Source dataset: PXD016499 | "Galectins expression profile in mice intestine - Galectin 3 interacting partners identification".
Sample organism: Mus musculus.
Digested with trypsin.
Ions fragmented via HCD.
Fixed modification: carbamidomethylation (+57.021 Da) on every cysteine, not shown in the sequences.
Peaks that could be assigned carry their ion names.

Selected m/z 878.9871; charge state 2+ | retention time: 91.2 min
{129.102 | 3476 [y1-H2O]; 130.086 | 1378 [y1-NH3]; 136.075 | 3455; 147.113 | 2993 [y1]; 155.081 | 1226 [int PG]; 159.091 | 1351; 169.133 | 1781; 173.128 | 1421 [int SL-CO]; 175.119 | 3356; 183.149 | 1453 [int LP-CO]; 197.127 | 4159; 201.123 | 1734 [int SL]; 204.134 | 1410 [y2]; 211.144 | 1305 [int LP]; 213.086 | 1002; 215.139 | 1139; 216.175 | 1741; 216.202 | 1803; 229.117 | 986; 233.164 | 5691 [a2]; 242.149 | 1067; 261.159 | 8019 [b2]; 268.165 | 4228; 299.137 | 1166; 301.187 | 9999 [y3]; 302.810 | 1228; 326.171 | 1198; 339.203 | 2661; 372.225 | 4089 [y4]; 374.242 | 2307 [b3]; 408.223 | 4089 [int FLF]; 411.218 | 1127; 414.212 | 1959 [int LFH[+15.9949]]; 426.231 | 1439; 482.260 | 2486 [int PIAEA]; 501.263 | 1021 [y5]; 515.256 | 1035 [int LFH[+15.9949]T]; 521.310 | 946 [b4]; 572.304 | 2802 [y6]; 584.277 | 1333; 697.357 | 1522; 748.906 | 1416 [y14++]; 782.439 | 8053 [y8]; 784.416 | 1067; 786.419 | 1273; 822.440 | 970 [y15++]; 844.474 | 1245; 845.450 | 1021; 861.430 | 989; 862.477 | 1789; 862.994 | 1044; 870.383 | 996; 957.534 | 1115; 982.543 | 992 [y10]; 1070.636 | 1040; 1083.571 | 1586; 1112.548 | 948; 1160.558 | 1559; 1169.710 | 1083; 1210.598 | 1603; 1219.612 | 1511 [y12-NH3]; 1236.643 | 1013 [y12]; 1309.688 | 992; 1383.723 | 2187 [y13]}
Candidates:
* LFLFH[+15.9949]TSLPIAEAPGK: 75%